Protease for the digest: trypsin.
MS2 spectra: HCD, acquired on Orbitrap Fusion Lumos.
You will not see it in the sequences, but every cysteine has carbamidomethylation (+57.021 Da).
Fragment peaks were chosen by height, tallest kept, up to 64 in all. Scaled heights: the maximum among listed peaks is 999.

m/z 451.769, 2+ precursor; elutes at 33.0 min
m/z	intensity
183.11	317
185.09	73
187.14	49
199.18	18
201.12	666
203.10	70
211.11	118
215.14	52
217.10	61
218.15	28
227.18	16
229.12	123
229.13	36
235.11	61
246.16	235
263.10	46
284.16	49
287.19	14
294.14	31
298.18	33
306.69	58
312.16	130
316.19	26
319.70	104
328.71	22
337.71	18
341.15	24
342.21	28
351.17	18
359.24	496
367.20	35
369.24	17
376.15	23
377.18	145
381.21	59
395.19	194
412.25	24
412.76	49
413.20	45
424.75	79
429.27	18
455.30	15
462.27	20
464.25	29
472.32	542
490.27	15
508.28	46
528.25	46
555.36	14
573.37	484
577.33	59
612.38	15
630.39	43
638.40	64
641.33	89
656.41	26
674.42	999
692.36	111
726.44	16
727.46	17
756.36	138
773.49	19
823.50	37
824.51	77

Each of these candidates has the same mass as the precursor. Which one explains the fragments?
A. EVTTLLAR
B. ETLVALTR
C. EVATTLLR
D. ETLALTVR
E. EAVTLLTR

Answer A: EVTTLLAR. Counting the matched b and y ions gives 9 for A, 1 for B, 4 for C, 1 for D and 1 for E.

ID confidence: almost certain
Peaks accounted for:
185.09 → internal TT-H2O
187.14 → internal TL-CO
199.18 → internal LL-CO
201.12 → a2
203.10 → internal TT
211.11 → b2-H2O
215.14 → internal TL
227.18 → internal LL
229.12 → b2
229.13 → y2-NH3
246.16 → y2
287.19 → y5^2
298.18 → internal TTL-H2O
312.16 → b3-H2O
316.19 → internal TTL
328.71 → y6-H2O^2
337.71 → y6^2
342.21 → y3-NH3
359.24 → y3
413.20 → b4-H2O
429.27 → internal TTLL
455.30 → y4-NH3
472.32 → y4
555.36 → y5-H2O
573.37 → y5
656.41 → y6-H2O
674.42 → y6
773.49 → y7